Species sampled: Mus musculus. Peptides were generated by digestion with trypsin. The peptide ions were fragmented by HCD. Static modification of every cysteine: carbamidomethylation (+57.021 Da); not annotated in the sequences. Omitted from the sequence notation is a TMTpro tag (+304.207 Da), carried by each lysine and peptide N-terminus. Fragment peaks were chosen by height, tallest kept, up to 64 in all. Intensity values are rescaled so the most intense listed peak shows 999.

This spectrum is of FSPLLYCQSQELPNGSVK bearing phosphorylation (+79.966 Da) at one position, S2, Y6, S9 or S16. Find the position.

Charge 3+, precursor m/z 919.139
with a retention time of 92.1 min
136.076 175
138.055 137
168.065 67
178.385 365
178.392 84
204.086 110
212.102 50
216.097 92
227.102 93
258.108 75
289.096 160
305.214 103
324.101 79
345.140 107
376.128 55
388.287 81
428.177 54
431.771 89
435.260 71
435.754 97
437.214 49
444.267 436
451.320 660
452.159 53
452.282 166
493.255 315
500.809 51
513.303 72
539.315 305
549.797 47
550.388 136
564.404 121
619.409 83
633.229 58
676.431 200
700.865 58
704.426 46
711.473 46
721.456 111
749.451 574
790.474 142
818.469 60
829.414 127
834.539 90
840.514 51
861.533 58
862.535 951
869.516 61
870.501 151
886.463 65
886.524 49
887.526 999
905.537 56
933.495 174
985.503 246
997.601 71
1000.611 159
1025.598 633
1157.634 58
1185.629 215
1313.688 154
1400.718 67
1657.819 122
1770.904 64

y6++ at 493.255, y6 at 985.503 and b11 at 1657.819 can be explained by S16 but not by S9. Checked against y6++ at 493.255, y6 at 985.503 and b6 at 1025.598: S16 fits, no fit for Y6. With the modification on S16 there is a fit to b4 at 749.451, b5 at 862.535 and b6 at 1025.598; with it on S2 there is not. Answer: S16 (FSPLLYCQSQELPNGS[Phospho]VK).

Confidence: 0.99
Marked peaks:
  451.320 y1 +K
  550.388 y2 +V
  985.503 y6
  493.255 y6++
  549.797 y7++ +L
  452.282 b1 +F
  539.315 b2 +S
  749.451 b4 +PL
  862.535 b5 +L
  1025.598 b6 +Y
  1185.629 b7 +C
  1313.688 b8 +Q
  1400.718 b9 +S
  1657.819 b11 +QE
  1770.904 b12 +L
  619.409 y3-H3PO4
  676.431 y4-H3PO4
  790.474 y5-H3PO4
  887.526 y6-H3PO4
  444.267 y6-H3PO4++
  1000.611 y7-H3PO4
  500.809 y7-H3PO4++
  721.456 a4
  834.539 a5
  997.601 a6
  1157.634 a7
  212.102 internal PN
  216.097 internal QS
  258.108 internal QE
  289.096 internal CQ
  324.101 internal YC
  345.140 internal SQE
  376.128 internal CQS
  452.159 internal YCQ
  136.076 immonium Y
  305.214 intact tag